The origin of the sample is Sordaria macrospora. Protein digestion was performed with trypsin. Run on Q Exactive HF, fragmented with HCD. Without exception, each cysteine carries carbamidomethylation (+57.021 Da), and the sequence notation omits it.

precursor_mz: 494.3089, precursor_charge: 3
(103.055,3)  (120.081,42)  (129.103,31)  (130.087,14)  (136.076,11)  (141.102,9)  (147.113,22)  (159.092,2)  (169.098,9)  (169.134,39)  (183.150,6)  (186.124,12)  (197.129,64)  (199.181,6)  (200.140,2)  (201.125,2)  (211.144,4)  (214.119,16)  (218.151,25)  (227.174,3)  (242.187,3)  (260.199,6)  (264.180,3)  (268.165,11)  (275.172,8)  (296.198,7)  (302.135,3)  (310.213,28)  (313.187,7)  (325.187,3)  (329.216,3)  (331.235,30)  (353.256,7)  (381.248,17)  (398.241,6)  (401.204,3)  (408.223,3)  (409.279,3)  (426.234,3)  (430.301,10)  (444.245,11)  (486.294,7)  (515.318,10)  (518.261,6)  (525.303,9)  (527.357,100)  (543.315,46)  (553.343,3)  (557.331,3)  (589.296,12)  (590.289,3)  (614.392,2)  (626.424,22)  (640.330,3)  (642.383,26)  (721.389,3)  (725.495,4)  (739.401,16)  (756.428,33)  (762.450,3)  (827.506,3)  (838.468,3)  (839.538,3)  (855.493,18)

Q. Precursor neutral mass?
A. From (m/z − 1.00728) × 3 we get 1479.905 Da.

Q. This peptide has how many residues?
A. The peptide has 14 residues.

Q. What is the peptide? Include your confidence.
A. {"KLSDVVNVVPVIAK": "99%"}

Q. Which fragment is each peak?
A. 147.113: y1 +K | 218.151: y2 +A | 331.235: y3 +I | 430.301: y4 +V | 527.357: y5 +P | 264.180: y5²⁺ | 626.424: y6 +V | 725.495: y7 +V | 839.538: y8 +N | 242.187: b2 +KL | 329.216: b3 +S | 444.245: b4 +D | 543.315: b5 +V | 642.383: b6 +V | 756.428: b7 +N | 855.493: b8 +V | 129.103: y1-H2O | 130.087: y1-NH3 | 200.140: y2-H2O | 201.125: y2-NH3 | 426.234: b4-H2O | 525.303: b5-H2O | 739.401: b7-NH3 | 838.468: b8-NH3 | 515.318: a5 | 614.392: a6 | 827.506: a8 | 169.134: internal VP-CO | 186.124: internal VN-CO | 197.129: internal VP | 214.119: internal VN | 296.198: internal VVP | 302.135: internal SDV | 310.213: internal PVI | 313.187: internal VVN | 381.248: internal PVIA | 401.204: internal SDVV | 409.279: internal VPVI

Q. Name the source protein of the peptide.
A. Septin-type G domain-containing protein (SMACR_07250, A0A8S8ZL70), residues 168 to 181.